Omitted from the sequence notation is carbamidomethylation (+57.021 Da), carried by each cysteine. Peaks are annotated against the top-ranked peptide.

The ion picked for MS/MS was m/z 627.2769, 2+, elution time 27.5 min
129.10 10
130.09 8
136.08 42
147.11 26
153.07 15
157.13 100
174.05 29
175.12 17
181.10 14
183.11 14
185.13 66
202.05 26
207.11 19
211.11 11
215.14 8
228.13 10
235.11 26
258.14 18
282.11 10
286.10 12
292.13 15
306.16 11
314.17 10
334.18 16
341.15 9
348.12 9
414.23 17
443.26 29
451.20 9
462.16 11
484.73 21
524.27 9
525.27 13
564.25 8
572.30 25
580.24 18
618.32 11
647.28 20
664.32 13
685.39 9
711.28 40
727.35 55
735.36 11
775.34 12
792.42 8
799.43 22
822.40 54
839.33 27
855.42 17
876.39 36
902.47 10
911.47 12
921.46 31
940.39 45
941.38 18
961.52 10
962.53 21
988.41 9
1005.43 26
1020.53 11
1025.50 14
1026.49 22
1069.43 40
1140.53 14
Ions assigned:
175.12 y1 +R
451.20 y3 +EM[Oxidation]
580.24 y4 +E
711.28 y5 +M
839.33 y6 +Q
940.39 y7 +T
1069.43 y8 +E
185.13 b2 +AL
314.17 b3 +E
647.28 y5-CH4SO
775.34 y6-CH4SO
876.39 y7-CH4SO
1005.43 y8-CH4SO
157.13 a2
Suggested sequence: ALETQMEEM[Oxidation]R (fairly confident); alternatively ALETQM[Oxidation]EEMR (doubtful)
Modified residues: oxidation on M9 | Molecular formula: C49H84N14O20S2 | Precursor mass error: -2.8 ppm | Intensity explained: 35% | Bond coverage: 7 of 9 | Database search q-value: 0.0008 | Protein's organism: Rattus norvegicus | Observed mass: 1252.539 Da | Residues whose order the peaks leave open: A1-L2, E8-M9

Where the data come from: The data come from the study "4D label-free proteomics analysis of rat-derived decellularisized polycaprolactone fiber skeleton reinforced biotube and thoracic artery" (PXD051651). Source organism: Rattus norvegicus. The study profiles the proteins in two decellularized rat-derived scaffolds to judge their capacity to induce vascular regeneration as vascular grafts. It compares a decellularized polycaprolactone fiber skeleton reinforced biotube with decellularized thoracic artery using label-free proteomics. Protease: trypsin. Mass spectrometer Orbitrap Fusion, fragmentation HCD.